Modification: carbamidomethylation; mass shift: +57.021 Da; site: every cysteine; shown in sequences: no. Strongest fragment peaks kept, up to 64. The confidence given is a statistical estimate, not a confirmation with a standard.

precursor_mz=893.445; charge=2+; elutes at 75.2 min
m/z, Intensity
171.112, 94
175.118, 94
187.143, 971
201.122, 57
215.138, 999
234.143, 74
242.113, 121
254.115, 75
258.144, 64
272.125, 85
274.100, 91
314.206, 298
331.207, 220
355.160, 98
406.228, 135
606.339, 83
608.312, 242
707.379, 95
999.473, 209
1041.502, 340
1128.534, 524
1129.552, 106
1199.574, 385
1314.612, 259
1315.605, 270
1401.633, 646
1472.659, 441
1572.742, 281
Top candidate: TIVASDASGNYVNYGVR [99%]
Elemental formula: C77H120N22O27 | Intensity explained: 82% | Cleavages seen: 11 of 16 | Observed mass: 1784.875 Da | Order not fixed by the main ion series: T1-I2, G9-Y11, N13-Y14, G15-V16
Labelled peaks: {"b2": 215.138, "a2": 187.143, "y13": 1401.633, "y10": 1128.534, "y14": 1472.659, "y11": 1199.574, "y9": 1041.502, "b3": 314.206, "y12 M+1": 1315.605, "y12": 1314.612, "y5": 608.312, "y3": 331.207, "y6": 707.379, "y1": 175.118, "VA internal": 171.112, "ASD internal": 274.100, "VAS internal": 258.144}

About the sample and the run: The protein sample was treated with trypsin for digestion. Mass spectrometer used: Q Exactive.